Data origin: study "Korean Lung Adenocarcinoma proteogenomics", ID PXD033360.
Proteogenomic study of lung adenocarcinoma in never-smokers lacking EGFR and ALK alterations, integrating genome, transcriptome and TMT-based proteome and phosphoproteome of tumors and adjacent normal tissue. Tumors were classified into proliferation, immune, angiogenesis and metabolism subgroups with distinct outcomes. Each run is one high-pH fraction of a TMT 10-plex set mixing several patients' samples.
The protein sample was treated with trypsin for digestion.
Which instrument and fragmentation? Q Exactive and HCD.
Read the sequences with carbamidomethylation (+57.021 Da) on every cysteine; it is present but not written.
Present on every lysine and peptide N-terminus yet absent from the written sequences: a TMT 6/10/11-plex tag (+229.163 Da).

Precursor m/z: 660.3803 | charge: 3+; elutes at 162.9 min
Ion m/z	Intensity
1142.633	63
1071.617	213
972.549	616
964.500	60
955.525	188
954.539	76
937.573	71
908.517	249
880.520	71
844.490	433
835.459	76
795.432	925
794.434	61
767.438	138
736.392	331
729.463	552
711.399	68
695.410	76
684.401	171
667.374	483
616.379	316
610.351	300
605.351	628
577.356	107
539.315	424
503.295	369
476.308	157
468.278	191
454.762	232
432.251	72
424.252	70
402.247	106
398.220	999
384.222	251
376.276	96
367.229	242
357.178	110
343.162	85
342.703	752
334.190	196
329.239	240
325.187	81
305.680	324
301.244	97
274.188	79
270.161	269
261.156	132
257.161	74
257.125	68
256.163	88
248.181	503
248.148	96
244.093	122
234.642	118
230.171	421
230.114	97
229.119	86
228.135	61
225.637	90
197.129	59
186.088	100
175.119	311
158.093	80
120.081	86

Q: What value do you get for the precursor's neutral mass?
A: Computed: 1978.119 Da. Method: (m/z − 1.00728) × 3.

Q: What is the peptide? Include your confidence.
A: HTAAGQLVQDLLTQVR - near certain, 99%

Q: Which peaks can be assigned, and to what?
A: y1 (175.119), y2 (274.188), y3 (402.247), y4 (503.295), y5 (616.379), y6 (729.463), y7 (844.490), y8 (972.549), y9 (1071.617), b1 (367.229), b2 (468.278), b2^2 (234.642), b3 (539.315), b3^2 (270.161), b4 (610.351), b4^2 (305.680), b5 (667.374), b5^2 (334.190), b6 (795.432), b6^2 (398.220), b7 (908.517), b7^2 (454.762), y1-17 (158.093), y2-17 (257.161), y8-18 (954.539), y8-17 (955.525), b2-18^2 (225.637), b3-18^2 (261.156), b5-18^2 (325.187), a6 (767.438), a7 (880.520), internal GQ (186.088), internal VQ (228.135), internal DL (229.119), internal TQ (230.114), internal QD (244.093), internal AGQ (257.125), internal VQD (343.162), internal QDL (357.178), tag ion (230.171)

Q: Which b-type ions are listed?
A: b1, b2, b3, b4, b5, b6 and b7.